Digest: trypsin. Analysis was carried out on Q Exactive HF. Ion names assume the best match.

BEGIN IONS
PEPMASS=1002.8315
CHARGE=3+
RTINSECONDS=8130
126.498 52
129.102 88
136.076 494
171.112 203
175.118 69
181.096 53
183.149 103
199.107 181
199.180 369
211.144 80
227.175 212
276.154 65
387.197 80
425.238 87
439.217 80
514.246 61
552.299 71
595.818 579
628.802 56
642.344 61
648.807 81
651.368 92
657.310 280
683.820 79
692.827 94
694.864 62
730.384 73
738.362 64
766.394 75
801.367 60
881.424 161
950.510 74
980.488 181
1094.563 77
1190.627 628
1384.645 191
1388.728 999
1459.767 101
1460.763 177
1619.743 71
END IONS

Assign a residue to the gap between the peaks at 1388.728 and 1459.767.
It works out to 71.039, which fits alanine (A) (residue mass 71.037).

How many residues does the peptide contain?
It contains 29 residues.

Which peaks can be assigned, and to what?
- 276.15: y2 +EK
- 439.22: y3 +Y
- 552.30: y4 +L
- 651.37: y5 +V
- 766.39: y6 +D
- 881.42: y7 +D
- 980.49: y8 +V
- 1190.63: y10 +PL
- 595.82: y10^2+
- 1388.73: y12 +PT
- 694.86: y12^2+
- 1459.77: y13 +A
- 730.38: y13^2+
- 227.18: b2 +LL
- 514.25: b5 +DGD
- 642.34: b6 +K
- 628.80: b13^2+
- 657.31: b14^2+ +G
- 1384.65: b15 +A
- 692.83: b15^2+
- 129.10: y1-18
- 683.82: b15-18^2+
- 801.37: b17-17^2+
- 199.18: a2
- 171.11: PT-28 internal
- 181.10: PT-18 internal
- 183.15: PL-28 internal
- 199.11: PT internal
- 211.14: PL internal
- 425.24: PLVD internal
- 136.08: Y immonium
- 1460.76: y13 isotope

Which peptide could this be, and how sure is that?
LLDGDKGPNTGGMGAYAPTPLVDDVLYEK 99%

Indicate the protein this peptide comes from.
Phosphoribosylamine--glycine ligase (purD, B9L9E7, Nautilia profundicola), residues 213 to 241.